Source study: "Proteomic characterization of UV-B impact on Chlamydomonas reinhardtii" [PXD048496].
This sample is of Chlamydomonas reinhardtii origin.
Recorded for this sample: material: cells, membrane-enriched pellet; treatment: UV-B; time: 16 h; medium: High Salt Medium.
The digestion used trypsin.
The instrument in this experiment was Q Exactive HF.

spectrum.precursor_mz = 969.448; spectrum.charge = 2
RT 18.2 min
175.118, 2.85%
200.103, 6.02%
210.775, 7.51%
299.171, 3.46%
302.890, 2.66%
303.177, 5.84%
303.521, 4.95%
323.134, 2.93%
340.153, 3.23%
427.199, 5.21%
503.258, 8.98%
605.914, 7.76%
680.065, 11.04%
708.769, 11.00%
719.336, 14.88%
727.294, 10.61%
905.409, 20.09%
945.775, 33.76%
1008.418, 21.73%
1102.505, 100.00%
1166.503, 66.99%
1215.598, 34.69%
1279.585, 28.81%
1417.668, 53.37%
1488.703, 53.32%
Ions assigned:
y1+ +R	175.118
y2+ +Q	303.177
y4+ +AE	503.258
y6+ +SE	719.336
y11+	1166.503
y12+ +I	1279.585
y18++	905.409
b3+ +GAA	200.103
b4+ +V	299.171
y11-CH4SO+	1102.505
y12-CH4SO+	1215.598
Proposed sequence: GAAVSASDISAAM[Oxidation]ASEAEQR
Certainty: 0.90
Chemical formula: C76H128N24O33S | Backbone bonds with an ion: 9 of 19 | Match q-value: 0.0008 | Protein: Magnesium-protoporphyrin IX methyltransferase C-terminal domain-containing protein (CHLRE_12g498550v5, A8JGJ6) | Protein's organism: Chlamydomonas reinhardtii | Neutral mass: 1936.881 Da | Order taken from the database: G1-A2, S5-D8, S10-A14, S15-E16, A17-E18